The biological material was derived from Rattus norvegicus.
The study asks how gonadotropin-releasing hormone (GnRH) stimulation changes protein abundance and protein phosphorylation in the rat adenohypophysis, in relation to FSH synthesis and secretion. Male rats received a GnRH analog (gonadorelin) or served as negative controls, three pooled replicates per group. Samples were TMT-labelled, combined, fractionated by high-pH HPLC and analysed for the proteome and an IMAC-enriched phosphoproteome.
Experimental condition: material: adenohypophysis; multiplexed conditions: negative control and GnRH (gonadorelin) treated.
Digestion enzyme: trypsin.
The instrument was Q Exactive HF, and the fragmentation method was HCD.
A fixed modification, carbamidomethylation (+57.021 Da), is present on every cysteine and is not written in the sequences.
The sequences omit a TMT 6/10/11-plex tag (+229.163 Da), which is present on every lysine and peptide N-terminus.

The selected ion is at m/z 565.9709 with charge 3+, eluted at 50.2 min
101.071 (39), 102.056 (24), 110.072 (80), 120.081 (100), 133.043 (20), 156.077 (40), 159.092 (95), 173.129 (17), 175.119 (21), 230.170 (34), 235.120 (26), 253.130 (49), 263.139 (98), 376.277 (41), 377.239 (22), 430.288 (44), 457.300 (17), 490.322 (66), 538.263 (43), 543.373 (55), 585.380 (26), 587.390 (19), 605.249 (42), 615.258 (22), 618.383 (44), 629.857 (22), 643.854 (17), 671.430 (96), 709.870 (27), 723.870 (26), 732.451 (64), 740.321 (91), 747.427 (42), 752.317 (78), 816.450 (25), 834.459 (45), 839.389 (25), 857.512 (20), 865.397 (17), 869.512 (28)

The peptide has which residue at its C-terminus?
R, arginine.

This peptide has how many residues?
The peptide is 12 residues long.

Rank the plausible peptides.
TVIQWVSDFSER 0.99

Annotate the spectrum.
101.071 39 immonium Q
102.056 24 immonium E
110.072 80 ?
120.081 100 immonium F
133.043 20 ?
156.077 40 ?
159.092 95 immonium W
173.129 17 ?
175.119 21 y1
230.170 34 whole tag
235.120 26 ?
253.130 49 ?
263.139 98 ?
376.277 41 ?
377.239 22 ?
430.288 44 b2
457.300 17 ?
490.322 66 ?
538.263 43 y4
543.373 55 b3
585.380 26 ?
587.390 19 ?
605.249 42 ?
615.258 22 ?
618.383 44 ?
629.857 22 ?
643.854 17 ?
671.430 96 b4
709.870 27 ?
723.870 26 ?
732.451 64 ?
740.321 91 y6
747.427 42 ?
752.317 78 ?
816.450 25 ?
834.459 45 ?
839.389 25 y7
857.512 20 b5
865.397 17 ?
869.512 28 ?